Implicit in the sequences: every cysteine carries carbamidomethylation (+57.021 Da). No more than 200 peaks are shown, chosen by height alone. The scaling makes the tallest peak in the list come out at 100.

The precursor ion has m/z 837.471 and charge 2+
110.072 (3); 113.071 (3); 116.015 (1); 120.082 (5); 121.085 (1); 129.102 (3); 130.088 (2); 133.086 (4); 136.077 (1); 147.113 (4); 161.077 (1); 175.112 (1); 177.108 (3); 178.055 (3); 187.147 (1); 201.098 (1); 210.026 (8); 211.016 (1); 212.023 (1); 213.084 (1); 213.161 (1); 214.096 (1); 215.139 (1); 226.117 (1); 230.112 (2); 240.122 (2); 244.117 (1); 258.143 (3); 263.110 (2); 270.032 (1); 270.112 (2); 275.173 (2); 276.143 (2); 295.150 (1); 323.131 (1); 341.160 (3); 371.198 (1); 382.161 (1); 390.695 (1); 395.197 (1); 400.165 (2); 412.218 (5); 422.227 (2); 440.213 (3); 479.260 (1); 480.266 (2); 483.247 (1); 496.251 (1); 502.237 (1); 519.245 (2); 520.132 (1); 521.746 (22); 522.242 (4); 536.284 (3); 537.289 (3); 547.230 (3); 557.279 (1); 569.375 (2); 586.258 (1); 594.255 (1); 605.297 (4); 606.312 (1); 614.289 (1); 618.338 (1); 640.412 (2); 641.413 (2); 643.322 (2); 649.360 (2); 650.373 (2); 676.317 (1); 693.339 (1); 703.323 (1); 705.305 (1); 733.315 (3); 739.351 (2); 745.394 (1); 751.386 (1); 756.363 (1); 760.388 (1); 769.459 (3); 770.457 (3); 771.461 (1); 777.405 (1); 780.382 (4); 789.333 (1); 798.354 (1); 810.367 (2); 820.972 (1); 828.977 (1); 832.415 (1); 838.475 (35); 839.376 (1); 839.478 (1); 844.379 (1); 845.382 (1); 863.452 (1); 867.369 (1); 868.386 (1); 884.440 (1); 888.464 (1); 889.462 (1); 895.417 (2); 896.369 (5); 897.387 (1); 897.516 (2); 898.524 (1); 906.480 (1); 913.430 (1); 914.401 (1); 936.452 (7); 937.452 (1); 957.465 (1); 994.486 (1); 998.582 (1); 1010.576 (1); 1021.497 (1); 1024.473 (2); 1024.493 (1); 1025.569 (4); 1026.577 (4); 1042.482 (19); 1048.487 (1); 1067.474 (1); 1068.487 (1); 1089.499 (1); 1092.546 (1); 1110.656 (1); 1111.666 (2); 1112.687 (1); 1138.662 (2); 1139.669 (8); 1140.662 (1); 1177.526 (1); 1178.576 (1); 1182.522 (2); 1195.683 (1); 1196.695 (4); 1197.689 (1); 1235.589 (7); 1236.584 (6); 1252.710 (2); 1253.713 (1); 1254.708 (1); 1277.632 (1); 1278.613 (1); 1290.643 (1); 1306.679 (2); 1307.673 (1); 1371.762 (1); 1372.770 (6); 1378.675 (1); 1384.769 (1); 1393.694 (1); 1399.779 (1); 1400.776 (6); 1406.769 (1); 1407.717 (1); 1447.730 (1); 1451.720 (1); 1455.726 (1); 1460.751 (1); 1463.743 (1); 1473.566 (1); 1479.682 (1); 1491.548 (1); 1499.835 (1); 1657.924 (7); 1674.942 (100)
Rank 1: RLVSLAEQQLGGFQK, probability 0.90
Modifications: none
Elemental formula: C74H124N22O22
Monoisotopic mass: 1672.9261 Da
Matched intensity: 12%
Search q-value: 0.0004
Neutral mass: 1672.927 Da
Stretches of unproven order: R1-L5
Fragment assignments:
m/z 120.082: immonium F
m/z 121.085: immonium F M+1
m/z 129.102: y(1)-H2O
m/z 130.088: y(1)-NH3
m/z 147.113: y(1)
m/z 258.143: y(2)-NH3
m/z 275.173: y(2)
m/z 479.260: y(4)
m/z 536.284: y(5)
m/z 569.375: b(5)
m/z 618.338: b(12)-NH3^2+
m/z 640.412: b(6)
m/z 649.360: y(6)
m/z 760.388: y(7)-NH3
m/z 769.459: b(7)
m/z 888.464: y(8)-NH3
m/z 889.462: y(8)-NH3 M+1
m/z 897.516: b(8)
m/z 898.524: b(8) M+1
m/z 1025.569: b(9)
m/z 1026.577: b(9) M+1
m/z 1138.662: b(10)
m/z 1195.683: b(11)
m/z 1252.710: b(12)
m/z 1253.713: b(12) M+1
m/z 1254.708: b(12) M+2
m/z 1399.779: b(13)
m/z 1499.835: y(14)-H2O

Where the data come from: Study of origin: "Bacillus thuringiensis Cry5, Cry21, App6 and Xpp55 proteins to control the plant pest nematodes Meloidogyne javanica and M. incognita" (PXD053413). organism=Bacillus thuringiensis. Protease for the digest: trypsin. Instrument of acquisition: TripleTOF 6600.